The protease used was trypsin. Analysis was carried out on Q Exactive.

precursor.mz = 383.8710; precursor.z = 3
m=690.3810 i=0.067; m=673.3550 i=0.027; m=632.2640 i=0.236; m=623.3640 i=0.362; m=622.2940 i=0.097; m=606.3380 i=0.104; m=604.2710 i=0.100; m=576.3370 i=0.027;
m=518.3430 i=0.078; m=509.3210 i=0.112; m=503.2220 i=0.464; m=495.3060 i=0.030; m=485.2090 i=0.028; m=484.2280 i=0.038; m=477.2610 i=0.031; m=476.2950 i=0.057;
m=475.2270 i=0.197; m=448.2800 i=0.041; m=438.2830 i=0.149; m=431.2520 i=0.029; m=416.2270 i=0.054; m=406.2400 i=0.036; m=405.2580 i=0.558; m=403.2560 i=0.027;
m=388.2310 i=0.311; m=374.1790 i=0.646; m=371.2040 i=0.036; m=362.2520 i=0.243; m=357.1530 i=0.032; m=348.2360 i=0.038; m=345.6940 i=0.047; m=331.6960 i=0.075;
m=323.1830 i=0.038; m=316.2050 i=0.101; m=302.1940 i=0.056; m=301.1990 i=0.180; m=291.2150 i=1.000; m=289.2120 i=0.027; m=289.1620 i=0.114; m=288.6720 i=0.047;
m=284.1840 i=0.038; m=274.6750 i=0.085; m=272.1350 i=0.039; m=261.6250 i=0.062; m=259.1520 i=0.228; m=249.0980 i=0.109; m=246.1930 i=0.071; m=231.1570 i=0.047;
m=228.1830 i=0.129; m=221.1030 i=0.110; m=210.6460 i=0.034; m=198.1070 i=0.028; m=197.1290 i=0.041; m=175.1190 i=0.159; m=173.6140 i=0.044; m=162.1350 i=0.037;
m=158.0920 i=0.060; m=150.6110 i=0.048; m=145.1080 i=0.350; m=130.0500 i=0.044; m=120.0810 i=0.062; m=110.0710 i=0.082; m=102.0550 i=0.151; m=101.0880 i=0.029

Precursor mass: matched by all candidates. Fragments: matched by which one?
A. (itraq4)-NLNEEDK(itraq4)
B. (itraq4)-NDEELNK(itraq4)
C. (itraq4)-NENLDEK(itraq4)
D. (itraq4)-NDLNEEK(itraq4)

Choice B, (itraq4)-NDEELNK(itraq4). Match counts for b and y ions: 3 for A, 7 for B, 2 for C and 3 for D.

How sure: confident, 99%
Assignments:
y1: 291.2150
y2: 405.2580
y3: 518.3430
b1: 259.1520
b2: 374.1790
b3: 503.2220
b4: 632.2640
y2-NH3: 388.2310
b2-NH3: 357.1530
b3-H2O: 485.2090
a1: 231.1570
a3: 475.2270
a4: 604.2710
imm(E): 102.0550
whole tag: 145.1080